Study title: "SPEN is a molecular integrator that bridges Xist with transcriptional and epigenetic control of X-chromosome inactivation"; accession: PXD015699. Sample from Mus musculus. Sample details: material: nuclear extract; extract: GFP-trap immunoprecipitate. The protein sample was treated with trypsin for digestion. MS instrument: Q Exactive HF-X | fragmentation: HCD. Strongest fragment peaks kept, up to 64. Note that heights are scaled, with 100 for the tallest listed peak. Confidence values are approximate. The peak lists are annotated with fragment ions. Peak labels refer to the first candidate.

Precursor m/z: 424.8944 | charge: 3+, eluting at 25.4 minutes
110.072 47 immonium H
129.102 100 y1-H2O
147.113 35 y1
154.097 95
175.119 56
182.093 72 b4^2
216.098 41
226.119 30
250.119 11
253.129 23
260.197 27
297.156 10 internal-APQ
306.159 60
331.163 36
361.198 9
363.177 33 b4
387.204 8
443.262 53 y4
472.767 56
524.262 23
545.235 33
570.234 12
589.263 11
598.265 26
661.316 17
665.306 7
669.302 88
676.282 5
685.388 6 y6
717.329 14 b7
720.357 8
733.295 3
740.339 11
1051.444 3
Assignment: GHPAPQELPQAK (very likely, 90%)
PTMs: none
Chemical formula: C56H89N17O17
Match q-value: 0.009
Species: Mus musculus
Neutral mass: 1271.661 Da
Order not shown by the fragments: G1-A4, P5-Q6, P9-A11